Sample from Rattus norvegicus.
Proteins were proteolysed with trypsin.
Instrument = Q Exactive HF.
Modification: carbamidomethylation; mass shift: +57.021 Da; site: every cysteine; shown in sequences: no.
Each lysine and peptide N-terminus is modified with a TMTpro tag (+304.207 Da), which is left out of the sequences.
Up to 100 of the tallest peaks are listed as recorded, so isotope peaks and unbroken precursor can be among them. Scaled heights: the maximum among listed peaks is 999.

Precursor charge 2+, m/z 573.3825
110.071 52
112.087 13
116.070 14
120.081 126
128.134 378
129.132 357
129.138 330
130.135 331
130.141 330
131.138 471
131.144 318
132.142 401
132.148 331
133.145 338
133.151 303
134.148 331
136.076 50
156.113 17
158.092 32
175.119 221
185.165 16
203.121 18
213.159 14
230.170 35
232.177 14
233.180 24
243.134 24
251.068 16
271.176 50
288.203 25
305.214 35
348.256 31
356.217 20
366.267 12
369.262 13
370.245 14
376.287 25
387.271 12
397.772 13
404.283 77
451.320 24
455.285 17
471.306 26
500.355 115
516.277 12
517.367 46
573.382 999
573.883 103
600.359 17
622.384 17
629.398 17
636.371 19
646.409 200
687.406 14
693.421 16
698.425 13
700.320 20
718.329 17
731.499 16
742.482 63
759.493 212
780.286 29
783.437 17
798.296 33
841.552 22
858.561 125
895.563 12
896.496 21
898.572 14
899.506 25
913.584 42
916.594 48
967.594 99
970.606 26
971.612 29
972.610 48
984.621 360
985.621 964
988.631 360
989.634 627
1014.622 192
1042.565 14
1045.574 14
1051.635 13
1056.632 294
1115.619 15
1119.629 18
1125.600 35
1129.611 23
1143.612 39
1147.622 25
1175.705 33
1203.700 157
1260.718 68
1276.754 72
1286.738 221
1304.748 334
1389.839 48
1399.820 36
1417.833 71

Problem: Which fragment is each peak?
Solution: {"175.119": "y1", "288.203": "y2", "387.271": "y3", "500.355": "y4", "629.398": "y5", "742.482": "y6", "404.283": "b1", "517.367": "b2", "646.409": "b3", "759.493": "b4", "858.561": "b5", "158.092": "y1-NH3", "271.176": "y2-NH3", "369.262": "y3-H2O", "370.245": "y3-NH3", "376.287": "a1", "731.499": "a4", "573.382": "p++", "112.087": "immonium R-NH3", "305.214": "whole tag", "128.134": "reporter", "129.132": "reporter", "129.138": "reporter", "130.135": "reporter", "130.141": "reporter", "131.138": "reporter", "131.144": "reporter", "132.142": "reporter", "132.148": "reporter", "133.145": "reporter", "133.151": "reporter", "134.148": "reporter", "573.883": "p++ isotope"}

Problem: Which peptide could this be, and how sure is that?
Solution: VLEIVLR (prob. 85%); VLELVLR (prob. 5%); VLELVIR (prob. 5%)

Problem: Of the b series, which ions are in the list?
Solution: b1, b2, b3, b4 and b5.

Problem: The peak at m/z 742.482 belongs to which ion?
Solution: m/z 742.482 is assigned as y6, that is, the last 6 residues (LEIVLR), charge 1+.